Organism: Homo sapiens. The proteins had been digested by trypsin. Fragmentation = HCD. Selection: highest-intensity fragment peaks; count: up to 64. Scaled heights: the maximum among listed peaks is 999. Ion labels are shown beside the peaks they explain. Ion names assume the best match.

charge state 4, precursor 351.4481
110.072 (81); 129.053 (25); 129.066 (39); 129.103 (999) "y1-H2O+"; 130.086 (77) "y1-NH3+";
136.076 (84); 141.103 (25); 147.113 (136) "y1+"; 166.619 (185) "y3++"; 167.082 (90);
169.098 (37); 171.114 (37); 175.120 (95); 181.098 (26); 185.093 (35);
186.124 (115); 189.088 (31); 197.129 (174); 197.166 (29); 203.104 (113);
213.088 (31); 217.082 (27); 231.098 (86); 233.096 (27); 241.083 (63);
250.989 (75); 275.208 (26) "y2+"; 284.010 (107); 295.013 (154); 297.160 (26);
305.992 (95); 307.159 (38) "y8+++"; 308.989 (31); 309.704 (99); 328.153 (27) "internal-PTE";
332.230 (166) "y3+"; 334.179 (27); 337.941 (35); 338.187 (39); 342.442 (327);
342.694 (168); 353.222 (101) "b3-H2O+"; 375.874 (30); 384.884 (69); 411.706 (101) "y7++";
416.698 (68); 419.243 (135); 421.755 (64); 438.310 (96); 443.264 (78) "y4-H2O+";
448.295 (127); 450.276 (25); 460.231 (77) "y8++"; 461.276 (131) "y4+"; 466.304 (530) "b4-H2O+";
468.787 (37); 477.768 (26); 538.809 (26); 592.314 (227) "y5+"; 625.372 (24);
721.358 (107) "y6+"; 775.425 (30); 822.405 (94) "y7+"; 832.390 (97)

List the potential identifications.
EIKLPTEMEGKK, probability 0.99

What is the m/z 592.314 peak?
Ion: y5+. m/z: 592.314. Corresponds to the last 5 residues (MEGKK), charge 1+.